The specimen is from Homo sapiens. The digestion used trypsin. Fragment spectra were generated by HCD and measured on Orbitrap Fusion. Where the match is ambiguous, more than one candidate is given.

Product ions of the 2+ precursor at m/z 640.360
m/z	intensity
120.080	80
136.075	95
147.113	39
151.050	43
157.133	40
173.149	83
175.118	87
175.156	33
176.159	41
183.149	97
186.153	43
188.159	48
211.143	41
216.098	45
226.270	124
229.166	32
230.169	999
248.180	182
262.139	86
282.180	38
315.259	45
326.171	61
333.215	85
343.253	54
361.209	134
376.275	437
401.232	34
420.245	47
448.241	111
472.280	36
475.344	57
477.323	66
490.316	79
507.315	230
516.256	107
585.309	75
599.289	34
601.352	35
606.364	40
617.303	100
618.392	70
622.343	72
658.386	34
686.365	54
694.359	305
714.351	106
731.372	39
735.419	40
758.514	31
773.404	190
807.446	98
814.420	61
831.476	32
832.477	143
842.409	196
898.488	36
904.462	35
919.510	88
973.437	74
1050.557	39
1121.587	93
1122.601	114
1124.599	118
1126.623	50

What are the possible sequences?
#1 (tmt)-MSPLDMK(tmt)	0.99

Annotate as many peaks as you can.
230.169 = cleaved tag; 326.171 = int. PLD; 333.215 = a1; 361.209 = b1; 376.275 = y1; 420.245 = a2; 448.241 = b2; 507.315 = y2; 622.343 = y3; 735.419 = y4; 773.404 = b5; 832.477 = y5; 919.510 = y6